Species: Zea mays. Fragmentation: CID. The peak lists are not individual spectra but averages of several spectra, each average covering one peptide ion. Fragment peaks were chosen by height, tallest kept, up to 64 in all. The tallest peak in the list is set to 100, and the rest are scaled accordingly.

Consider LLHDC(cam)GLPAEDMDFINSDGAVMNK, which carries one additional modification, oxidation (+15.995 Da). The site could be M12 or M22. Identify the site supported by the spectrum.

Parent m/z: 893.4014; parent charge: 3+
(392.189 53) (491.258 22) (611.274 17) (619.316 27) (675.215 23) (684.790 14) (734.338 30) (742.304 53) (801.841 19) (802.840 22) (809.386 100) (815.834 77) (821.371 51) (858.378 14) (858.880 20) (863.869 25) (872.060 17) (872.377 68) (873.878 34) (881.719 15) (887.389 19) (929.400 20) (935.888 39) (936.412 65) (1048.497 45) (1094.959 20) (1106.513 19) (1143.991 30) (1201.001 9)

b13(2+) at 742.304, b14(2+) at 815.834 and b15(2+) at 872.377 will fit M12 but will not fit M22. The site of modification is M12; the peptide is LLHDC(cam)GLPAEDM(ox)DFINSDGAVMNK.

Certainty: confident
Peak assignments:
y3	392.189
y4	491.258
y6	619.316
y7	734.338
y8	821.371
y10	1048.497
b7	809.386
b10	1106.513
b11(2+)	611.274
b12(2+)	684.790
b13(2+)	742.304
b14(2+)	815.834
b15(2+)	872.377
b16(2+)	929.400
b21(2+)	1143.991
b22-17(2+)	1201.001
parent-64(3+)	872.060
parent-18(3+)	887.389
int. PAEDM(ox)D	675.215